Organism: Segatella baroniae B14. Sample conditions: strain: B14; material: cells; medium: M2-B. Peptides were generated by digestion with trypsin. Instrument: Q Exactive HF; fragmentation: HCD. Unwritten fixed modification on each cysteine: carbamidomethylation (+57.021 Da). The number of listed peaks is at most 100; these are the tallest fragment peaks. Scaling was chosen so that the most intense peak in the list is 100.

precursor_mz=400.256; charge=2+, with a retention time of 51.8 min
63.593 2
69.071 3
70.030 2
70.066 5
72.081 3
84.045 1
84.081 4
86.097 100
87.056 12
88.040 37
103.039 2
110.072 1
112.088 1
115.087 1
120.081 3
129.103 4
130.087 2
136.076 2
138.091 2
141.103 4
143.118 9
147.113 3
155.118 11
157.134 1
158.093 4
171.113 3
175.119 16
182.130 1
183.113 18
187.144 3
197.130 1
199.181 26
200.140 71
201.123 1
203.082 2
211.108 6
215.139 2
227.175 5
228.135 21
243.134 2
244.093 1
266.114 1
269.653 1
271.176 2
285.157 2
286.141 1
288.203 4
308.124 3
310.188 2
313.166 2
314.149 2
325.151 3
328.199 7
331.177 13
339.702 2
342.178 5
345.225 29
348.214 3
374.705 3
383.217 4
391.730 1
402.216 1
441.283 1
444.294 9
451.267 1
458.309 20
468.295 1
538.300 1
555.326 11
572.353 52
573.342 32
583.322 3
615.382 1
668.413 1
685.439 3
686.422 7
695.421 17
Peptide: IIEVGLR
Chance of being right: 99%
Modified residues: none
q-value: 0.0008
Neutral mass: 798.497 Da
Interpreted peaks: 175.119 is y1, 288.203 is y2, 345.225 is y3, 444.294 is y4, 573.342 is y5, 686.422 is y6, 227.175 is b2, 158.093 is y1-NH3, 271.176 is y2-NH3, 328.199 is y3-NH3, 555.326 is y5-H2O, 668.413 is y6-H2O, 199.181 is a2, 286.141 is int(EVG), 72.081 is imm(V), 84.045 is imm(E-H2O), 86.097 is imm(L/I), 112.088 is imm(R-NH3)
Likely interfering peptide: NLNIGLR [z=2] - 228.135 is b2, 342.178 is b3, 458.309 is y4, 572.353 is y5, 685.439 is y6